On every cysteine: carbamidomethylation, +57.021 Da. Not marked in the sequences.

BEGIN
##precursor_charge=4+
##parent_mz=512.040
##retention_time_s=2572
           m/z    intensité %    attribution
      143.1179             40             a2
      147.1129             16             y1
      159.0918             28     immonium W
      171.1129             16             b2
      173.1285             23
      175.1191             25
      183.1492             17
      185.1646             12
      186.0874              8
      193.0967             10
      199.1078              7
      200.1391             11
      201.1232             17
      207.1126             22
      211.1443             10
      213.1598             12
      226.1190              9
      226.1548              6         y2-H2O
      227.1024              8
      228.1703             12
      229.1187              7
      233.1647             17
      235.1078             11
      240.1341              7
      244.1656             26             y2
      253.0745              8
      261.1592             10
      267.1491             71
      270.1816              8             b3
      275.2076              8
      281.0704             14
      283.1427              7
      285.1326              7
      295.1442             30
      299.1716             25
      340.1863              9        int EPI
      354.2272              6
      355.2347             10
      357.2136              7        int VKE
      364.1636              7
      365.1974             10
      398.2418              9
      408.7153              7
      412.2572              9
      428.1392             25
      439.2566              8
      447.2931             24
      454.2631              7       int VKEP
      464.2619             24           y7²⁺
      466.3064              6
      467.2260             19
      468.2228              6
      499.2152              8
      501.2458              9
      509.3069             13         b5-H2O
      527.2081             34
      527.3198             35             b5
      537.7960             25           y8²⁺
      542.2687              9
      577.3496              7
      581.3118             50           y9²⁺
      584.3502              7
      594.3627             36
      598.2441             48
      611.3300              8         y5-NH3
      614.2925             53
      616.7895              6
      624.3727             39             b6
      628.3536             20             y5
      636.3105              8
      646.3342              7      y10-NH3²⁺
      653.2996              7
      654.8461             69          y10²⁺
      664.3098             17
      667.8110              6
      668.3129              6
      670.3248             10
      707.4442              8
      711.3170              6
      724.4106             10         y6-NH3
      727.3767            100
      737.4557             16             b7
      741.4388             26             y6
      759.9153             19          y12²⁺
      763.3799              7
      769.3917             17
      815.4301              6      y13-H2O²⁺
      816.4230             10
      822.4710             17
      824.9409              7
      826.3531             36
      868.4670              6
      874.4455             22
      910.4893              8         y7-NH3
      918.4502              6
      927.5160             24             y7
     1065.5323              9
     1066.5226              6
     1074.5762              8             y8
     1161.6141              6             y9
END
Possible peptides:
1. GLVKEPIFSFWLNRNPK (99%)
Elemental formula: C98H149N25O23 | Theoretical neutral mass: 2044.1258 Da | Backbone bonds with an ion: 12 of 16 | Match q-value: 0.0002 | Order taken from the database: G1-L2, K4-E5, N13-N15

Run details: The sample was obtained from Arabidopsis thaliana. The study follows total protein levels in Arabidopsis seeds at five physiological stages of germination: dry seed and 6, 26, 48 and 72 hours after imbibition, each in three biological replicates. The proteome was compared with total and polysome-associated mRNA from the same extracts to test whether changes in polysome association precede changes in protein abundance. Sample conditions: strain: Columbia-0; material: germinating seeds; genotype: wild type; extract: total protein, chloroform/methanol precipitation, tryptic digest. Cleaved with trypsin. Fragment spectra were generated by HCD and measured on Q Exactive HF.